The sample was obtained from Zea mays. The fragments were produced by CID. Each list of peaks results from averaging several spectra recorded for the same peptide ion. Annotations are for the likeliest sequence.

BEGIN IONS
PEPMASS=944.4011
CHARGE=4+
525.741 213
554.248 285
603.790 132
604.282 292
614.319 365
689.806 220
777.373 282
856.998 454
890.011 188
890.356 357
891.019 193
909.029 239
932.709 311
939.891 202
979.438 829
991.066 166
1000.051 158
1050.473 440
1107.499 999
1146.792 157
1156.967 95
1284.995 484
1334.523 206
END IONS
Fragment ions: y8++ = 525.741 | y9++ = 554.248 | y10++ = 603.790 | y4+ = 614.319 | y12++ = 689.806 | y5+ = 777.373 | b23+++ = 856.998 | b24+++ = 890.011 | b24+++ 13C = 890.356 | b25+++ = 909.029 | b26+++ = 932.709 | p-H2O++++ = 939.891 | y7+ = 979.438 | b28+++ = 1000.051 | y8+ = 1050.473 | y9+ = 1107.499 | b23++ = 1284.995 | b24++ = 1334.523
Peptide call: GPSTWDDFC(cam)HNHPEWIADGSSGDVGAN(deam)SYYLYR (confidence 60%)